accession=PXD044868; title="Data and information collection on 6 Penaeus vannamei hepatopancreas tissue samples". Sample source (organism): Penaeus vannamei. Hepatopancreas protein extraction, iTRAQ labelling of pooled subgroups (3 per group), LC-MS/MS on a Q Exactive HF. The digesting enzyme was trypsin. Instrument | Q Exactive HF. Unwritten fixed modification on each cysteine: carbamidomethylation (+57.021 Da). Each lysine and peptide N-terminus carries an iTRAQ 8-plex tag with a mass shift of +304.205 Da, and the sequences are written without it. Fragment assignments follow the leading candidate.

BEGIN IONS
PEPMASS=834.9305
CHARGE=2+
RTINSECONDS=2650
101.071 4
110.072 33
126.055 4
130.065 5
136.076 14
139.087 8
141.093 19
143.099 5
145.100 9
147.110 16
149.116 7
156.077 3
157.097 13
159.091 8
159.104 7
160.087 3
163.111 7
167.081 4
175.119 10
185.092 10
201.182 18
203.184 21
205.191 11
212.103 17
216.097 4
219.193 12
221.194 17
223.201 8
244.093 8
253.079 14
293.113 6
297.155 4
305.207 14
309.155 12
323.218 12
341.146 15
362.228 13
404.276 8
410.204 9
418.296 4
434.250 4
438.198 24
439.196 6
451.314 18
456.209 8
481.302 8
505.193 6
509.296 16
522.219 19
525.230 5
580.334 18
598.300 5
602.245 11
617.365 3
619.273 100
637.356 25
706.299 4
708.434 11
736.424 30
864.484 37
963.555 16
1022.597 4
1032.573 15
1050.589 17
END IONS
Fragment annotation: 522.219 [y4], 619.273 [y5], 706.299 [y6], 362.228 [b1], 509.296 [b2], 580.334 [b3], 637.356 [b4], 736.424 [b5], 864.484 [b6], 963.555 [b7], 1050.589 [b8], 293.113 [y2-H2O], 505.193 [y4-NH3], 602.245 [y5-NH3], 1032.573 [b8-H2O], 481.302 [a2], 708.434 [a5], 157.097 [GV internal], 167.081 [SP-H2O internal], 185.092 [SP internal], 212.103 [PN internal], 216.097 [NE-CO internal], 244.093 [NE internal], 309.155 [PPN internal], 341.146 [PNE internal], 438.198 [PPNE internal], 101.071 [imm(Q)], 136.076 [imm(Y)]
Top hit: GFAGVQVSPPNEY - 99%
Error: +0.2 ppm
Matched intensity: 57%
Backbone bonds with an ion: 9 of 12
Stretches of unproven order: P10-Y13